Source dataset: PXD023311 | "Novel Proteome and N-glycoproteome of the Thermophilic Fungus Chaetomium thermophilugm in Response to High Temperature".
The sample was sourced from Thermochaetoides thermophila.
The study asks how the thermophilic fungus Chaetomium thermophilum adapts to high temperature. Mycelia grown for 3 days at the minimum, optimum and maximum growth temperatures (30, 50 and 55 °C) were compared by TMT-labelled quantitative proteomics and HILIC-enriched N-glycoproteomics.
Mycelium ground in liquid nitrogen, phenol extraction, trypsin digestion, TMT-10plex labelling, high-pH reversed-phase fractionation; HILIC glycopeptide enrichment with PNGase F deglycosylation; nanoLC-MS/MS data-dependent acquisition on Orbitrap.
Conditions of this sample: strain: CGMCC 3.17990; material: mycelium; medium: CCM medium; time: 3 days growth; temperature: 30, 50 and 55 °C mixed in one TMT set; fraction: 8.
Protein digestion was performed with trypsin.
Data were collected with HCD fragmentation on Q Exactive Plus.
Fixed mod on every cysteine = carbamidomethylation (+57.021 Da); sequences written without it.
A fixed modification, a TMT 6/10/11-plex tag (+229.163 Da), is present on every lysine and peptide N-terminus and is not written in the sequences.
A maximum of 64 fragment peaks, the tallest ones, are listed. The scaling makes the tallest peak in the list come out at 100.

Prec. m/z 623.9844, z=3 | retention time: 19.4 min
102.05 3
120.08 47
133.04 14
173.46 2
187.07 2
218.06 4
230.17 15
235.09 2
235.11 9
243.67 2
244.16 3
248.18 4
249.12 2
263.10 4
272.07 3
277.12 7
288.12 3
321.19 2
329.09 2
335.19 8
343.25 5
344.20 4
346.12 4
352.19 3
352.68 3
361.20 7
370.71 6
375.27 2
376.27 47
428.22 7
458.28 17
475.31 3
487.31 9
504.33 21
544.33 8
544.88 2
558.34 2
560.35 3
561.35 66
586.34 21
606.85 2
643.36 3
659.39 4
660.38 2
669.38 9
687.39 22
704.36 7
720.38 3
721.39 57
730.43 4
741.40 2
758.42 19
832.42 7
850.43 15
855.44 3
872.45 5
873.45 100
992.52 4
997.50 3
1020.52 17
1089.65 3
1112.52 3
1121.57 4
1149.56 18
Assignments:
102.05,immonium E
120.08,immonium F
133.04,immonium C(cam)
187.07,AD internal
218.06,CG internal
230.17,tag ion
235.11,DF-CO internal
244.16,y2-NH3++
249.12,FE-CO internal
263.10,DF internal
277.12,FE internal
288.12,TAD internal
343.25,b1
346.12,CGQ internal
352.68,y4-NH3++
361.20,y4++
376.27,y1
458.28,b2
487.31,y2-NH3
504.33,y2
544.33,y3-NH3
558.34,a3
561.35,y3
586.34,b3
659.39,a4
669.38,b4-H2O
687.39,b4
704.36,y4-NH3
721.39,y4
730.43,a5
741.40,b5-NH3
758.42,b5
832.42,y5-H2O
850.43,y5
855.44,b6-H2O
873.45,b6
992.52,a7
997.50,y6
1020.52,b7
1112.52,y7
1121.57,a8
1149.56,b8
Possible sequences:
- LDQTADFECGQK [99%]
Calculated monoisotopic mass: 1868.9344 Da
Backbone bonds with an ion: 11 of 11
Protein: ATP citrate synthase (CTHT_0015970, G0S248)